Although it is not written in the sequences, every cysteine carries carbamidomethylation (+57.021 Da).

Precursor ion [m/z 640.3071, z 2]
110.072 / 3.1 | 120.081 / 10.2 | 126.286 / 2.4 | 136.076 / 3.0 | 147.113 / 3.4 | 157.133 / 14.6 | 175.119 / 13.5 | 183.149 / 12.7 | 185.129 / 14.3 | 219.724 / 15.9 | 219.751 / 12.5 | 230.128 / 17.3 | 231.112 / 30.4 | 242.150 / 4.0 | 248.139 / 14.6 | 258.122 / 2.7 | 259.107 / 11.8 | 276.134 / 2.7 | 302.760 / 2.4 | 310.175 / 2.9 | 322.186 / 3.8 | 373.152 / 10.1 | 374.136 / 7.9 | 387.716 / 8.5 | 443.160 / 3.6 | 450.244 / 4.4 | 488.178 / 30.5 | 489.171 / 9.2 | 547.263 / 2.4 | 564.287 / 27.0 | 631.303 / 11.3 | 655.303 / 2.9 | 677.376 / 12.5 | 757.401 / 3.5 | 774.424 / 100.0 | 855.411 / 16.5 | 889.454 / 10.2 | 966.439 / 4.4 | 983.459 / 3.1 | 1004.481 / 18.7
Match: QFDDPINQFR, confident, 99%
Error: +0.3 ppm; Explained intensity: 63%; Cleavages seen: 8 of 9; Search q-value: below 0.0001; Protein's organism: Drosophila melanogaster; Residues whose order the peaks leave open: Q1-F2
Ion assignments: 120.081 [imm F], 175.119 [y1], 248.139 [a2], 258.122 [b2-18], 259.107 [b2-17], 276.134 [b2], 322.186 [y2], 373.152 [b3-18], 374.136 [b3-17], 387.716 [y6(2+)], 450.244 [y3], 488.178 [b4-18], 547.263 [y4-17], 564.287 [y4], 631.303 [p-18(2+)], 677.376 [y5], 757.401 [y6-17], 774.424 [y6], 889.454 [y7], 1004.481 [y8]

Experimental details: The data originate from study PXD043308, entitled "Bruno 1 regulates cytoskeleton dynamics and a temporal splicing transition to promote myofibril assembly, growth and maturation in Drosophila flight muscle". Sample from Drosophila melanogaster. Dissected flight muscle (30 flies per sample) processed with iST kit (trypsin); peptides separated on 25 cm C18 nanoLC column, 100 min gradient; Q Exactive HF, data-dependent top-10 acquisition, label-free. The sample: material: flight muscle. Enzyme used for proteolysis: trypsin. Fragment spectra were generated by HCD and measured on Q Exactive HF.